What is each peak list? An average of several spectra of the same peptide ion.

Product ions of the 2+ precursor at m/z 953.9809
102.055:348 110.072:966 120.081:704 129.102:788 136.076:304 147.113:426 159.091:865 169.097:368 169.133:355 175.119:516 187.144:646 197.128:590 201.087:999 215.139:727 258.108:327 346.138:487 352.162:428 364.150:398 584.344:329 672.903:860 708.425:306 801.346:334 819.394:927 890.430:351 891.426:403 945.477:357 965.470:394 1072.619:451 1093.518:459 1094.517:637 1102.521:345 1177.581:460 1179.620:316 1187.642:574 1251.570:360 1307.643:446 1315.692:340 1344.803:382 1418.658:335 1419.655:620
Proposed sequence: FSEVEQN[Deamidated]DKLEWLIR, probability 0.90
Formula: C86H131N21O28; Intensity explained: 25%; Bonds covered: 5 of 14; From protein: Formate dehydrogenase-O iron-sulfur subunit (fdoH, P0AAJ5); Organism: Escherichia coli
Fragment assignments:
- 175.119: y1
- 1072.619: y8
- 1187.642: y9
- 1315.692: y10
- 364.150: b3
- 346.138: b3-H2O
- 945.477: prec-NH3++
- 102.055: imm(E)
- 120.081: imm(F)
- 159.091: imm(W)

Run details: The sample was obtained from Escherichia coli. Fragmentation method: HCD.